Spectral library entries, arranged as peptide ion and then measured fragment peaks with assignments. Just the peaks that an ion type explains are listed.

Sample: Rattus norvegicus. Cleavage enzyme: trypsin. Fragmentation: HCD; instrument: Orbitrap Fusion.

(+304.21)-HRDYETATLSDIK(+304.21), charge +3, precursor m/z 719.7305
305.21 ... 281 (tag ion)
357.20 ... 243 (b3²⁺)
451.32 ... 999 (y1)
494.74 ... 170 (b5-NH3²⁺)
503.26 ... 268 (b5²⁺)
544.78 ... 148 (b6-H2O²⁺)
553.78 ... 257 (b6²⁺)
564.40 ... 694 (y2)
589.30 ... 461 (b7²⁺)
630.82 ... 361 (b8-H2O²⁺)
639.82 ... 440 (b8²⁺)
679.43 ... 257 (y3)
696.37 ... 125 (b9²⁺)
713.40 ... 123 (b3)
766.46 ... 596 (y4)
788.39 ... 123 (b11-H2O²⁺)
797.39 ... 620 (b11²⁺)
1593.78 ... 281 (b11)
Confidence in the match: 99%

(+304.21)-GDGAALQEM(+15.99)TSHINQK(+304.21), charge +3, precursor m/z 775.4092
251.15 ... 173 (internal-HI)
305.21 ... 363 (tag ion)
451.32 ... 980 (y1)
472.29 ... 293 (y5²⁺)
477.26 ... 468 (b2)
515.80 ... 232 (y6²⁺)
579.38 ... 267 (y2)
605.32 ... 369 (b4)
676.36 ... 874 (b5)
693.42 ... 999 (y3)
750.86 ... 191 (b12-H2O²⁺)
754.08 ... 544 (precursor-CH4SO³⁺)
789.44 ... 656 (b6)
806.51 ... 590 (y4)
917.50 ... 237 (b7)
943.56 ... 202 (y5)
1030.59 ... 167 (y6)
1046.54 ... 416 (b8)
Confidence in the match: 99%

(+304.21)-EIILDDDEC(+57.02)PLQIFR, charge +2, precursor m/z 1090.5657
175.12 ... 210 (y1)
183.15 ... 72 (internal-PL-CO)
211.14 ... 51 (internal-PL)
305.16 ... 79 (y2-NH3)
305.21 ... 133 (tag ion)
322.19 ... 87 (y2)
339.20 ... 225 (internal-PLQ)
371.17 ... 49 (internal-C(+57.02)PL)
406.26 ... 185 (a1)
434.26 ... 999 (b1)
435.27 ... 65 (y3)
452.29 ... 39 (internal-PLQI)
519.35 ... 138 (a2)
547.34 ... 571 (b2)
563.33 ... 70 (y4)
632.43 ... 71 (a3)
660.43 ... 389 (b3)
756.44 ... 55 (y6-NH3)
773.47 ... 187 (y6)
773.51 ... 122 (b4)
888.54 ... 122 (b5)
933.50 ... 290 (y7)
1003.56 ... 93 (b6)
1044.53 ... 43 (y8-H2O)
1062.54 ... 488 (y8)
1118.59 ... 98 (b7)
1177.57 ... 361 (y9)
1247.63 ... 92 (b8)
1292.59 ... 323 (y10)
1407.63 ... 115 (y11)
1520.70 ... 171 (y12)
1633.79 ... 123 (y13)
1746.87 ... 104 (y14)
Confidence in the match: 99%

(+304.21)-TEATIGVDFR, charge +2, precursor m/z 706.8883
120.08 ... 38 (imm(F))
158.09 ... 43 (y1-NH3)
175.12 ... 138 (y1)
272.12 ... 16 (internal-GVD)
305.16 ... 63 (y2-NH3)
305.21 ... 52 (tag ion)
322.19 ... 999 (y2)
406.26 ... 37 (b1)
420.19 ... 27 (y3-NH3)
437.21 ... 22 (y3)
535.30 ... 47 (b2)
593.30 ... 17 (y5)
606.34 ... 52 (b3)
689.38 ... 27 (b4-H2O)
802.46 ... 15 (b5-H2O)
820.47 ... 27 (b5)
877.49 ... 57 (b6)
878.47 ... 46 (y8)
1007.52 ... 21 (y9)
1091.59 ... 73 (b8)
Confidence in the match: 99%